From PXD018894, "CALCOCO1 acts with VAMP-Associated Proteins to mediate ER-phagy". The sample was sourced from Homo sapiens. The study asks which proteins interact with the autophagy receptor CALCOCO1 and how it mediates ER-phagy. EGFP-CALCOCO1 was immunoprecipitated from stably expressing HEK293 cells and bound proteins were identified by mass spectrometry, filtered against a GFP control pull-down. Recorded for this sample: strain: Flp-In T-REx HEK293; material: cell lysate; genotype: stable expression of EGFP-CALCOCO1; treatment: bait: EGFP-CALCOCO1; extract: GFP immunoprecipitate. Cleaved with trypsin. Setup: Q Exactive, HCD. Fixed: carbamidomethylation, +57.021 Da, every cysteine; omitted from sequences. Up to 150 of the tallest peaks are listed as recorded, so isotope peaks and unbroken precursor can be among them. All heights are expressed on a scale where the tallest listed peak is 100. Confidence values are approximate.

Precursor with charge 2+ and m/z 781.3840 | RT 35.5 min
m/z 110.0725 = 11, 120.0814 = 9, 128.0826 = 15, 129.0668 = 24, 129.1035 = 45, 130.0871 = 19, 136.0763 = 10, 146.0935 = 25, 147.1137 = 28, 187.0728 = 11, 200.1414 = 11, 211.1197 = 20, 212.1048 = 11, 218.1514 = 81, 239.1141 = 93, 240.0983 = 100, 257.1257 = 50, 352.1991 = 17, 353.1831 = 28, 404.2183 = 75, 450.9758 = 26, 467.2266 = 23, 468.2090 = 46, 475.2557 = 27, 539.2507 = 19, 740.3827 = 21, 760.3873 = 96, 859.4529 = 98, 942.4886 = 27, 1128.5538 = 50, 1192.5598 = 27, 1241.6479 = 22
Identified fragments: 147.11 y1+, 218.15 y2+, 404.22 y4+, 475.26 y5+, 760.39 y8+, 859.45 y9+, 1192.56 y12+, 257.13 b2+, 129.10 y1-H2O+, 130.09 y1-NH3+, 200.14 y2-H2O+, 942.49 y10-CH4SO+, 1128.55 y12-CH4SO+, 1241.65 y13-CH4SO+, 239.11 b2-H2O+, 240.10 b2-NH3+, 352.20 b3-H2O+, 353.18 b3-NH3+, 467.23 b4-H2O+, 468.21 b4-NH3+, 539.25 b5-NH3+, 129.07 AG internal, 187.07 DA internal
Peptide: QQIDAM[Oxidation]VGS[Formyl]LAGEAK (prob. 85%)
Calculated monoisotopic mass: 1560.7454 Da | Error: +5.2 ppm | Bonds covered: 8 of 14 | Source protein: Transcription initiation factor TFIID subunit 5 (TAF5, Q15542) | Observed mass: 1560.753 Da | Residues the ladder does not order: D4-M6, G8-L10, G12-E13